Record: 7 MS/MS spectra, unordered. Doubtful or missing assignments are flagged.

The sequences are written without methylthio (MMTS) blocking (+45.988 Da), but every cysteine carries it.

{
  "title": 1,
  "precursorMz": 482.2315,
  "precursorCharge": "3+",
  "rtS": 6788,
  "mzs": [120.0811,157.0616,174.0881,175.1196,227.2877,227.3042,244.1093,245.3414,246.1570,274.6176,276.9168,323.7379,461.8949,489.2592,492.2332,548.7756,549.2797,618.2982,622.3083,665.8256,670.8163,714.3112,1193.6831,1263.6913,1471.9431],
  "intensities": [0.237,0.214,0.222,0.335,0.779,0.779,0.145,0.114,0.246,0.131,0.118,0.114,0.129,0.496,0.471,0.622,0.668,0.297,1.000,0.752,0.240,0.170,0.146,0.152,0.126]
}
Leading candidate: NSFIETLEGWAR and a sodium ion in place of a proton (+21.982 Da), position not fixed by the fragments 0.90
Annotated peaks: 622.31 = y10^2+, 665.83 = y11^2+, 549.28 = y9^2+ isotope, 548.78 = y9^2+, 489.26 = y4, 492.23 = y8^2+, 175.12 = y1, 618.30 = y5, 246.16 = y2, 120.08 = immonium F, 174.09 = a2, 714.31 = b6, 244.11 = int(GW)

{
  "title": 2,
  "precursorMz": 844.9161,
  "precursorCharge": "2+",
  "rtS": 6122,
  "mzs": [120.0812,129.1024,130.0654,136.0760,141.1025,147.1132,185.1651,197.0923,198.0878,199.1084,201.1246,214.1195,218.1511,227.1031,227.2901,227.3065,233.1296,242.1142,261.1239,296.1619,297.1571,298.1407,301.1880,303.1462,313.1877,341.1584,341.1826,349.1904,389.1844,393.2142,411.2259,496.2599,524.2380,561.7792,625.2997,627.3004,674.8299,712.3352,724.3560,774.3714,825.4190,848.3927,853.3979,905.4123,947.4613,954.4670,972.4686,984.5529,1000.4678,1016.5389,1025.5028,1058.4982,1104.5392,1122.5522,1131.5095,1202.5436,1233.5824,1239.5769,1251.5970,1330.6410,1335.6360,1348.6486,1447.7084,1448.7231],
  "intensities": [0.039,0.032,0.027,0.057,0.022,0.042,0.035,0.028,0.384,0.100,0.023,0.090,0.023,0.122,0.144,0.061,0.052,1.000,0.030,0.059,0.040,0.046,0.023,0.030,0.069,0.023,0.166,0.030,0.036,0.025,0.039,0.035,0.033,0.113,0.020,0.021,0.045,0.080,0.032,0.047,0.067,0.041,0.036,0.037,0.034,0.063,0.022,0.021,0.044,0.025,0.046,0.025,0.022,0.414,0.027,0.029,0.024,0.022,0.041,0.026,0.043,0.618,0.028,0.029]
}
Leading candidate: [Delta:H(2)C(2)]-TNVPEPAELSEFMAK 0.80 / something else 0.20
Annotated peaks: 242.11 = b2, 1348.65 = y12, 1122.55 = y10, 341.18 = b3, 227.10 = int(PE), 561.78 = y10^2+, 199.11 = int(PE-28), 214.12 = a2, 712.34 = y6, 313.19 = a3, 825.42 = y7, 954.47 = y8, 298.14 = int(EPA), 1025.50 = y9, 674.83 = y12^2+, 147.11 = y1, 1251.60 = y11, 120.08 = immonium F, 411.23 = int(PAEL), 496.26 = y4, 524.24 = int(PEPAE), 724.36 = y13^2+, 129.10 = y1-18, 349.19 = y3, 1448.72 = y13 isotope, 1447.71 = y13, 1330.64 = y12-18, 1233.58 = y11-18, 201.12 = y2-17, 218.15 = y2, 1104.54 = y10-18, 627.30 = int(PAELSE), 625.30 = y5

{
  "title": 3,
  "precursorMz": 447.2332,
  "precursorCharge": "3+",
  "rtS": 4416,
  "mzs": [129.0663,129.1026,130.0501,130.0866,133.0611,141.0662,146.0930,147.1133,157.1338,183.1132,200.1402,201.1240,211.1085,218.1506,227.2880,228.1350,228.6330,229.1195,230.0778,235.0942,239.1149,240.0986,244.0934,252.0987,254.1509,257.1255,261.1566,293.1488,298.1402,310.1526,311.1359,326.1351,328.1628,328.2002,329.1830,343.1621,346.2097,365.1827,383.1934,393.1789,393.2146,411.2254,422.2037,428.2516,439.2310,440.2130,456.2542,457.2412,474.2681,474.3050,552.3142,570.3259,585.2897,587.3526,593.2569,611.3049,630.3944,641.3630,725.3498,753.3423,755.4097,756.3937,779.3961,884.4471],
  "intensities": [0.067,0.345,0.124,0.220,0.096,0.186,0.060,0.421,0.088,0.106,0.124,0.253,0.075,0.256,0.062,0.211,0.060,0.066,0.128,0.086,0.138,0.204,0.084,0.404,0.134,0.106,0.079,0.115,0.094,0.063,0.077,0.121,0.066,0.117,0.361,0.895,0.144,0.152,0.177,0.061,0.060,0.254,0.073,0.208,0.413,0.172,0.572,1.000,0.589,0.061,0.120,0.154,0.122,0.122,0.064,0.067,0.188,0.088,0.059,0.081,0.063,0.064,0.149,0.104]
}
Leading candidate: LNDLED[Dehydrated]ALQQAK 0.80 / LNDLE[Dehydrated]DALQQAK 0.05
From protein: Keratin, type II cytoskeletal 1 (KRT1, P04264)
Annotated peaks, assuming the first: 457.24 = y4-17, 343.16 = b3, 474.27 = y4, 456.25 = y4-18, 147.11 = y1, 329.18 = y3-17, 129.10 = y1-18, 218.15 = y2, 201.12 = y2-17, 130.09 = y1-17, 228.14 = b2, 570.33 = y5-17, 346.21 = y3, 230.08 = int(ND), 200.14 = a2, 587.35 = y5, 585.29 = b5, 326.14 = b3-17, 328.20 = y3-18, 257.13 = int(QQ), 884.45 = y8, 641.36 = y6-17, 753.34 = b7, 211.11 = b2-17, 328.16 = int(QQA), 229.12 = int(DL), 755.41 = y7, 725.35 = a7

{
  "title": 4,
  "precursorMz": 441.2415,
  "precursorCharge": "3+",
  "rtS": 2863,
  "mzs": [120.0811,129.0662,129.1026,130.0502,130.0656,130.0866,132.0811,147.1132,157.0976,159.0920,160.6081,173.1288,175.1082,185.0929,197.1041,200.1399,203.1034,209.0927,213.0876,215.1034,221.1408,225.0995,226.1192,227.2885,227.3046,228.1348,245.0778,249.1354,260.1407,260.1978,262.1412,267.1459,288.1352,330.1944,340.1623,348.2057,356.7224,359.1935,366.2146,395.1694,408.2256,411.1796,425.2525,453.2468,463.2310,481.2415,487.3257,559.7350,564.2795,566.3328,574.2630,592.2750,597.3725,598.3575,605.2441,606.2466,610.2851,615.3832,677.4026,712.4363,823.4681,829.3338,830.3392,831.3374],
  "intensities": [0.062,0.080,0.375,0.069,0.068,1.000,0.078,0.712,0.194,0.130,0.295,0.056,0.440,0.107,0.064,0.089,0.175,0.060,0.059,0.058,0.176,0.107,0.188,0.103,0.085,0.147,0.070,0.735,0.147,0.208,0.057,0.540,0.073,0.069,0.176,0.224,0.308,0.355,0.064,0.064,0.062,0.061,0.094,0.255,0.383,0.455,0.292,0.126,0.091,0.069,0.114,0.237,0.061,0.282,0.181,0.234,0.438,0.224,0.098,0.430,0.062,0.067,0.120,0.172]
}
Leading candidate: H[Oxidation]LVDEPQNLIK 0.75 / something else 0.25
Annotated peaks: 130.09 = y1-17, 249.14 = b2-18, 147.11 = y1, 267.15 = b2, 481.24 = b4, 610.29 = b5, 712.44 = y6, 463.23 = b4-18, 129.10 = y1-18, 356.72 = y6^2+, 487.33 = y4, 598.36 = y5-17, 453.25 = a4, 592.28 = b5-18, 615.38 = y5, 348.21 = b3-18, 260.20 = y2, 226.12 = int(PQ), 340.16 = int(PQN), 228.13 = int(NL), 200.14 = int(NL-28), 245.08 = int(DE), 566.33 = int(PQNLI), 366.21 = b3, 823.47 = y7-18, 215.10 = int(VD)

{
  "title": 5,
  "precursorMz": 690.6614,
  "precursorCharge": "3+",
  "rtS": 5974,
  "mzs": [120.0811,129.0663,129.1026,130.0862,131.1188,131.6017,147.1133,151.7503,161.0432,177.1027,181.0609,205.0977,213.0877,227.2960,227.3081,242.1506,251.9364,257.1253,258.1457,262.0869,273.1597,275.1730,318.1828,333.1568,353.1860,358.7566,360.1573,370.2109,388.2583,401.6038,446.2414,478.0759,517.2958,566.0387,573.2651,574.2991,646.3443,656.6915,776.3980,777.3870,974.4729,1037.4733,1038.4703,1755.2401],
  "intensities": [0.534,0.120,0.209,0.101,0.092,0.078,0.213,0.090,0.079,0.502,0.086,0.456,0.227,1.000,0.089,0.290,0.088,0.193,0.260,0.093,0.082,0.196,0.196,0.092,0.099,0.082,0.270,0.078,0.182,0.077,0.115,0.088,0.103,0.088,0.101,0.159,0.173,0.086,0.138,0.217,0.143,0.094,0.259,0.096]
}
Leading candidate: GFLQQPDFVNM[Oxidation]MQ[Deamidated]EIQK 0.95
Modified residues: oxidation on M11 and deamidation on Q13
Share of listed intensity explained: 64%
Annotated peaks: 120.08 = immonium F, 177.10 = a2, 205.10 = b2, 242.15 = int(LQ), 360.16 = int(PDF), 258.15 = y2-17, 1038.47 = y8, 213.09 = int(PD), 777.39 = y6, 147.11 = y1, 129.10 = y1-18, 318.18 = b3, 275.17 = y2, 257.13 = int(QQ), 388.26 = y3, 646.34 = y5, 574.30 = b5, 446.24 = b4, 517.30 = y4, 130.09 = y1-17, 573.27 = int(PDFVN), 262.09 = int(NM[Oxidation]), 370.21 = int(LQQ)

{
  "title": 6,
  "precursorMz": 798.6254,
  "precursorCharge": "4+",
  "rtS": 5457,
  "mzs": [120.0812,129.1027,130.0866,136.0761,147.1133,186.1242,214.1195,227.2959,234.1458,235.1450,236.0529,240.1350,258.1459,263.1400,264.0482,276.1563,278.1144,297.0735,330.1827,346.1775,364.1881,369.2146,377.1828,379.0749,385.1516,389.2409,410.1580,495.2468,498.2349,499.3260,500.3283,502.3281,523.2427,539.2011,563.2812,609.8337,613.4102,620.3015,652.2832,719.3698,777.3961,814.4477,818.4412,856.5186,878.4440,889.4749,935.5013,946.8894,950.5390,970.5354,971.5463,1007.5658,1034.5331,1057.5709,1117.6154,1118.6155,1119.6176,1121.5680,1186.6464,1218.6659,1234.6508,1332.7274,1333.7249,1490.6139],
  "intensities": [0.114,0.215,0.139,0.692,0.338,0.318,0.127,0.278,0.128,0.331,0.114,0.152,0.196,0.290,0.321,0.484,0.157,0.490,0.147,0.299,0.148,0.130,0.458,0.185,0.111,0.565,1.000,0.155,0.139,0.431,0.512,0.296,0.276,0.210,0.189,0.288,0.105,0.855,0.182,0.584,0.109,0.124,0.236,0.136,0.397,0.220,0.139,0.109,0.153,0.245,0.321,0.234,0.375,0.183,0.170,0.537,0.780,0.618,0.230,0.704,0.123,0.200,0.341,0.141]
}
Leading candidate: ACTVLGDHGGEGM[Dioxidation]SLWEALPTVAVVGGQSSGK 0.20 / ACTVLGDHGGEGMSLW[Dioxidation]EALPTVAVVGGQSSGK 0.15 / something else 0.65
Annotated peaks, assuming the first: 620.30 = y7, 719.37 = y8, 147.11 = y1, 186.12 = y2-18, 970.54 = y11-18, 818.44 = y9, 1186.65 = y13, 889.47 = y10, 129.10 = y1-18, 563.28 = y6, 130.09 = y1-17, 946.89 = b18^2+

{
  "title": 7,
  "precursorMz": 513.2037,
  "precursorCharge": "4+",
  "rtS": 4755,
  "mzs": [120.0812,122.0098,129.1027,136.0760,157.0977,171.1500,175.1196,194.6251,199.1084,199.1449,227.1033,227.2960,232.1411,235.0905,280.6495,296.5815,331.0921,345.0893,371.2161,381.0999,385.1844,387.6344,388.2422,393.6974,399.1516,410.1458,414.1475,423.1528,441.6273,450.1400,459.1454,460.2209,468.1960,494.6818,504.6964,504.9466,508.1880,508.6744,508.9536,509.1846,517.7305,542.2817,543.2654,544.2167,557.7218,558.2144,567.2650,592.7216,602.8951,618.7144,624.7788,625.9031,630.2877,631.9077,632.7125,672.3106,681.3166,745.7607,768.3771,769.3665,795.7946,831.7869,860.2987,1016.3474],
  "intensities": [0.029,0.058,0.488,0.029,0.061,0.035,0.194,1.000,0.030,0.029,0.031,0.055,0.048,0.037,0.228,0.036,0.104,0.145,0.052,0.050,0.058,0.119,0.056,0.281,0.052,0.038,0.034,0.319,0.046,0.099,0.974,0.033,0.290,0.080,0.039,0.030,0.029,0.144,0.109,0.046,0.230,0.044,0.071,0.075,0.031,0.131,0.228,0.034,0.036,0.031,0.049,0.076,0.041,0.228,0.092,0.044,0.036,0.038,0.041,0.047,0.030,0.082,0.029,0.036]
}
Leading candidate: unidentified

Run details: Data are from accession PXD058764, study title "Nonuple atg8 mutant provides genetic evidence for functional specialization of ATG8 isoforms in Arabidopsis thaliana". organism=Arabidopsis thaliana. The study tests whether the nine ATG8 isoforms of Arabidopsis thaliana have specialised functions, using a nonuple atg8 mutant complemented with single isoforms. Proximity labelling proteomics (TurboID fused to ATG8A or ATG8H, with TurboID alone as control) in seedlings under nitrogen starvation or control medium identifies isoform-specific interactors. Sample conditions: strain: Col-0; material: seedlings, 7-day-old; extract: streptavidin pull-down of biotinylated proteins, on-bead trypsin digest. Proteins were subjected to digestion with trypsin. MS2 spectra: HCD, acquired on Orbitrap Exploris 480.